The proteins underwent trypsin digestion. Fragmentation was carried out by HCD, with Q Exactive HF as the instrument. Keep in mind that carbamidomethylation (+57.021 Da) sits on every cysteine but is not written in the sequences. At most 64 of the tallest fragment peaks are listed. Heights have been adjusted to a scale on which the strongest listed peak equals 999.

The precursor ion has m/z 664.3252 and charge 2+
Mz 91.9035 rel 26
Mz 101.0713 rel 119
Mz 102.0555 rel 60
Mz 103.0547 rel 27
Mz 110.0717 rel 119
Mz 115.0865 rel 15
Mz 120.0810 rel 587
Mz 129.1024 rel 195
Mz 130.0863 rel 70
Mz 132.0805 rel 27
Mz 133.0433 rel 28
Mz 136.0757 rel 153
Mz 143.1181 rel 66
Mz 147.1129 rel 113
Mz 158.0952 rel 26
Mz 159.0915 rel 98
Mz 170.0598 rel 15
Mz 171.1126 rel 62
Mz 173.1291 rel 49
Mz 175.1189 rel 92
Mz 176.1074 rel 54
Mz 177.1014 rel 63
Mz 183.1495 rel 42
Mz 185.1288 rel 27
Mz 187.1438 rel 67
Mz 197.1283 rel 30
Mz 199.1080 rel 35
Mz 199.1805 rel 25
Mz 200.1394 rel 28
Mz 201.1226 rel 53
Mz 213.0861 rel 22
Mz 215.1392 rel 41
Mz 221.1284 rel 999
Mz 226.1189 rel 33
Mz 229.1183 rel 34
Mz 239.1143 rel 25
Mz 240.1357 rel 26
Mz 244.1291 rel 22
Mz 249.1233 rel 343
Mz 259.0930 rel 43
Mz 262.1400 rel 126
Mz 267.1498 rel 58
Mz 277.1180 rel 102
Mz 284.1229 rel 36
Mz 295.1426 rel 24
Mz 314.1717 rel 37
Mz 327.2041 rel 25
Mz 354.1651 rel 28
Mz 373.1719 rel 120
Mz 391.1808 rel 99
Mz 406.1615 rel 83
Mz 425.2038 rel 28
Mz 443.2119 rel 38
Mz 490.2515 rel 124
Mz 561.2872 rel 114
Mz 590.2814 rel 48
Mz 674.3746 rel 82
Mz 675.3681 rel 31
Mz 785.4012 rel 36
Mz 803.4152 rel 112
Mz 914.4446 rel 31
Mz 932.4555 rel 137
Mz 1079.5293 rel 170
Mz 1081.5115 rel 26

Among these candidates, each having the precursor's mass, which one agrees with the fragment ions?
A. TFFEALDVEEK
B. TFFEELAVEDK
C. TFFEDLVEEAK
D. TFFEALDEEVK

B, which is TFFEELAVEDK.

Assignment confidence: almost certain
Annotated peaks: a2 (221.13), Imm-F (120.08), b2 (249.12), y1-H2O (129.10), y9 (1079.53), y8 (932.46), y2 (262.14), y4 (490.25), y3-H2O (373.17), y5 (561.29), y1 (147.11), y7 (803.42), int. FE (277.12), y3 (391.18), int. FEE (406.16), y6 (674.37), y1-NH3 (130.09), int. AV-CO (143.12), int. AV (171.11), Imm-E (102.06), int. FF-CO (267.15), int. VE-CO (201.12), int. EE (259.09), int. EELA (443.21), int. ELA (314.17), y7-H2O (785.40), int. VE (229.12), y8-H2O (914.44), int. LA (185.13), int. FF (295.14), y2-H2O (244.13)